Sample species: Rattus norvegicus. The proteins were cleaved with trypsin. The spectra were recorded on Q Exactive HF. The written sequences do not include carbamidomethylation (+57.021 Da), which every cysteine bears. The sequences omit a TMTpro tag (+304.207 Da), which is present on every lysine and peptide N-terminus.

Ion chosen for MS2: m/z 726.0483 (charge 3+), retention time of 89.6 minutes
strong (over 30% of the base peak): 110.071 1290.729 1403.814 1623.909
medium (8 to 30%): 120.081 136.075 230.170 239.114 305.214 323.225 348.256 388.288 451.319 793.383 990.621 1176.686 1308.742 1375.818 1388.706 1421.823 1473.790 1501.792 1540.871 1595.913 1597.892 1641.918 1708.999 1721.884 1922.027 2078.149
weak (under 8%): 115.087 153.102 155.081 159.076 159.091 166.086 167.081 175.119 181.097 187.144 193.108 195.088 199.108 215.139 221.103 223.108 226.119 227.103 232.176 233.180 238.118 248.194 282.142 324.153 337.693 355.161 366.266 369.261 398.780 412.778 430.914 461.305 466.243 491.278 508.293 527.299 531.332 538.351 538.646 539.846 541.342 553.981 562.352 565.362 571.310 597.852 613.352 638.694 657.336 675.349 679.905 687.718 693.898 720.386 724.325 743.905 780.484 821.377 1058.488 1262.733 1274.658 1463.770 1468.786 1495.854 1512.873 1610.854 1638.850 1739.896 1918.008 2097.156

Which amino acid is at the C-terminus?
Phenylalanine (F).

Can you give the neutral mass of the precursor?
2175.123 Da, i.e. (m/z − 1.00728) × 3.

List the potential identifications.
- KSPS(ph)ADNIHTLTGF (98%)

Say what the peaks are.
immonium H = 110.071, immonium F = 120.081, internal TG = 159.076, y(1) = 166.086, internal TL-CO = 187.144, internal TL = 215.139, internal HT-H2O = 221.103, y(2) = 223.108, internal HT = 239.114, whole tag = 305.214, y(3) = 324.153, b(1)++ = 369.261, b(2)++ = 412.778, b(3)++ = 461.305, internal NIHT = 466.243, b(5)-H3PO4++ = 531.332, y(6)-H2O = 657.336, y(6) = 675.349, b(4)-H3PO4 = 990.621, b(6)-H3PO4 = 1176.686, b(6) = 1274.658, b(7)-H3PO4 = 1290.729, b(7) = 1388.706, b(8)-H3PO4 = 1403.814, a(8) = 1473.790, b(8) = 1501.792, b(9)-H3PO4 = 1540.871, a(9) = 1610.854, b(9) = 1638.850, b(10)-H3PO4 = 1641.918, b(10)-H2O = 1721.884, b(10) = 1739.896

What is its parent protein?
Inositol polyphosphate-5-phosphatase F (Inpp5f, A0A8I5ZLP4), residues 949 to 962; number of other genes with the same peptide: 1.